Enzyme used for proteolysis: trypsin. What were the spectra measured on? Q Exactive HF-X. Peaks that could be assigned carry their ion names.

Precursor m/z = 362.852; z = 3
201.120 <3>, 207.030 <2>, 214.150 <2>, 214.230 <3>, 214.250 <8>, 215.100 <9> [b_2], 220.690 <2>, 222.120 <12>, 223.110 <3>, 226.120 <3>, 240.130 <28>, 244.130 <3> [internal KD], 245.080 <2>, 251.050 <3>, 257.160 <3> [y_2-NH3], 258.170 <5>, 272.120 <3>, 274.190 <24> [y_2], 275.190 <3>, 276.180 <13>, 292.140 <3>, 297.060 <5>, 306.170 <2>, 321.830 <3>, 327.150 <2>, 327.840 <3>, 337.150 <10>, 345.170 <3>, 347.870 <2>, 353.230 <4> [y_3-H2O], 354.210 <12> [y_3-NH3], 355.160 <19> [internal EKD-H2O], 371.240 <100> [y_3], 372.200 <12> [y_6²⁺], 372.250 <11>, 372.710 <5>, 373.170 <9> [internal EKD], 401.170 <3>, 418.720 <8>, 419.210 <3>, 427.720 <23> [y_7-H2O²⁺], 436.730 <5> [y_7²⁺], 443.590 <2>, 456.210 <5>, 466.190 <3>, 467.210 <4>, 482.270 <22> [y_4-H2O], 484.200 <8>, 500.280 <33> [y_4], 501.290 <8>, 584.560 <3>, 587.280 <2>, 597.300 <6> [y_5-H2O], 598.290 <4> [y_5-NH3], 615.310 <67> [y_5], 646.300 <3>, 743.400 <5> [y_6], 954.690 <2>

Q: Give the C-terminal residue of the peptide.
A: The residue is arginine (R).

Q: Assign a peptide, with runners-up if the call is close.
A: {"DVEKDEPVR": "very high"}